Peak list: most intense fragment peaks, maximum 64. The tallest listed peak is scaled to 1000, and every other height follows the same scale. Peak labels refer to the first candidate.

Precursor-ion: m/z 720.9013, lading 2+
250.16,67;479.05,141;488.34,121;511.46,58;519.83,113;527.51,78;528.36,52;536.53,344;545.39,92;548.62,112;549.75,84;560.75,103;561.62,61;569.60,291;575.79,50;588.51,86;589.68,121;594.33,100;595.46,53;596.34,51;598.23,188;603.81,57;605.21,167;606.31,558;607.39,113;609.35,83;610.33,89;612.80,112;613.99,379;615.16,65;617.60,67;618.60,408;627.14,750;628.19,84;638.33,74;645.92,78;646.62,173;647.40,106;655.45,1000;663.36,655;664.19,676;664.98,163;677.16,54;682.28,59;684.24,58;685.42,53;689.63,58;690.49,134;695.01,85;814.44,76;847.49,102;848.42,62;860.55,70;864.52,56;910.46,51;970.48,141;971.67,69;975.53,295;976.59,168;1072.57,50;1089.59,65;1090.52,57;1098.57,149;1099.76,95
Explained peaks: 488.34 b8++, 545.39 b9++, 594.33 y5+, 609.35 b5-H2O+, 610.33 b5-NH3+, 613.99 y10++, 627.14 b5+ or b10++, 655.45 b11++, 663.36 y11++, 684.24 b6+, 814.44 y7+, 847.49 b7+, 848.42 b7+ 13C, 970.48 y8+, 971.67 y8+ 13C, 975.53 b8+, 976.59 b8+ 13C, 1072.57 b9-NH3+, 1089.59 b9+, 1098.57 y9+, 1099.76 y9+ 13C
Candidates, best first:
* DVKKRGYKNYGL	very high
Molecular formula: C65H105N19O18 | Mass error: -0.3 ppm | Bonds covered: 10 of 11 | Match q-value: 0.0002 | Organism: Schizosaccharomyces pombe

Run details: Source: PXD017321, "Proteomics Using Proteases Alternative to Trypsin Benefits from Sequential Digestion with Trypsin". Species sampled: Schizosaccharomyces pombe OY26. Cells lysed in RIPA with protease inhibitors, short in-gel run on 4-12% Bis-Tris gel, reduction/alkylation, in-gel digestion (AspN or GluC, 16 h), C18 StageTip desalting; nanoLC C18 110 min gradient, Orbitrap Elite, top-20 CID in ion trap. Recorded for this sample: strain: oy26; material: whole cell lysate; extract: in-gel digest with AspN. The proteins had been digested by Asp-N. Instrument = LTQ Orbitrap Elite; fragmentation = CID. Expect fragment mass errors of up to 0.5 m/z.